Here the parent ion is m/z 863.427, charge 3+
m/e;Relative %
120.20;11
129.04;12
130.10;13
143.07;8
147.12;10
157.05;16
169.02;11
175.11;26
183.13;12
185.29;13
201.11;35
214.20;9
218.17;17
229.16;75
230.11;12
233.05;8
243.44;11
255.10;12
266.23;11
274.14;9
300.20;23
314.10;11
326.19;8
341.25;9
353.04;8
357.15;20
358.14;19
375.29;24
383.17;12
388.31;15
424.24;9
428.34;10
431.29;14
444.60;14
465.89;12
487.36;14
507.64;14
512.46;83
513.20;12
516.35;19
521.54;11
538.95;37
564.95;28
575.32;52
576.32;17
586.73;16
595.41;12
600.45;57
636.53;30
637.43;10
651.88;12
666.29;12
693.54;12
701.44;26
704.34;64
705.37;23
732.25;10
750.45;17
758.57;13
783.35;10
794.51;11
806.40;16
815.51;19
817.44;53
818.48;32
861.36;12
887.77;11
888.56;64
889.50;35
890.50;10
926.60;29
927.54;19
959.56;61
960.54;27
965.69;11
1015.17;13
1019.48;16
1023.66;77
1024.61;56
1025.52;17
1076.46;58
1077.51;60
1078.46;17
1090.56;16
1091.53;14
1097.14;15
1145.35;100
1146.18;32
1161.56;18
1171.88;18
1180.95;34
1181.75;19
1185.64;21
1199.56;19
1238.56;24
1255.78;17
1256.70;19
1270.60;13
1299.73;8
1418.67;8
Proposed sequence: IDAPYVRPGLDDDAMAALEAESLR (prob. 0.99)
Modified residues: none; Share of listed intensity explained: 39%; Bonds covered: 14 of 23; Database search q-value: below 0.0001; From protein: L-lysine-epsilon aminotransferase (lat, I7FH82); Position in protein: 202-225; Organism: Mycolicibacterium smegmatis; Observed mass: 2587.259 Da
Labelled peaks:
175.11,y1
201.11,a2
229.16,b2
300.20,b3
375.29,y3
575.32,y5
576.32,y5 M+1
704.34,y6
705.37,y6 M+1
806.40,b15-H2O^2
815.51,b7 or b15^2
817.44,y7
818.48,y7 M+1
888.56,y8
889.50,y8 M+1
959.56,y9
960.54,y9 M+1
965.69,y18^2
1015.17,y19^2
1090.56,y10
1091.53,y10 M+1
1145.35,y21^2
1161.56,y11
1180.95,y22^2
1238.56,y23^2

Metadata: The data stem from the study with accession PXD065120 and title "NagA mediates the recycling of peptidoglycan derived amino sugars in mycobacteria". The analysed material came from Mycolicibacterium smegmatis. Experimental condition: material: whole cells; medium: Middlebrook 7H9; time: mid-exponential phase (OD600 0.8); genotype: wild type. Proteolytic enzyme: trypsin. Spectra from Orbitrap Fusion. MS2 resolution: low (0.5 m/z tolerance).